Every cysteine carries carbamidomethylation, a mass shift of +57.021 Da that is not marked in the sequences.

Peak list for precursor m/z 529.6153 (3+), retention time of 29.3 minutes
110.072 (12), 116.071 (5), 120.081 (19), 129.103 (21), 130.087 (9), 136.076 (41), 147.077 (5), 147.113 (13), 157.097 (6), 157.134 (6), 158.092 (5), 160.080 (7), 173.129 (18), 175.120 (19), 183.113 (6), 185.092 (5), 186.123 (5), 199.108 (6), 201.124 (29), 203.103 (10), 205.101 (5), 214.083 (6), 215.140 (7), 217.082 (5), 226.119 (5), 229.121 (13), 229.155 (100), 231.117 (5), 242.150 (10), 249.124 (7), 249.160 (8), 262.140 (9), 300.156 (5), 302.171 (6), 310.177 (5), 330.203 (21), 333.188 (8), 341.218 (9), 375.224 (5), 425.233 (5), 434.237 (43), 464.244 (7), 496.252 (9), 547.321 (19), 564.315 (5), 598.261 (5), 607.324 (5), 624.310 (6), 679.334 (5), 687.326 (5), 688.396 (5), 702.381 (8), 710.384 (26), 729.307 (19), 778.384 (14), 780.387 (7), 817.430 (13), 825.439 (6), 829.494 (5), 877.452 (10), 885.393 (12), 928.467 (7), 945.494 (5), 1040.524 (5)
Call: VEQHLNGVYITTGR - 0.99
Modified residues: none
Molecular formula: C69H111N21O22
Calculated mass: 1585.8213 Da
Intensity explained: 34%
Bond coverage: 8 of 13
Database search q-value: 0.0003
Precursor neutral mass: 1585.824 Da
Stretches of unproven order: V1-E2, Q3-L5, N6-G7, T12-G13
Peak assignments: 175.120 (y1) | 333.188 (y3) | 434.237 (y4) | 547.321 (y5) | 710.384 (y6) | 229.121 (b2) | 607.324 (b5) | 778.384 (b7) | 877.452 (b8) | 1040.524 (b9) | 158.092 (y1-NH3) | 425.233 (y8-NH3(2+)) | 201.124 (a2) | 110.072 (Imm-H) | 136.076 (Imm-Y)

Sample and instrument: Digest: trypsin. Fragmentation was done with HCD.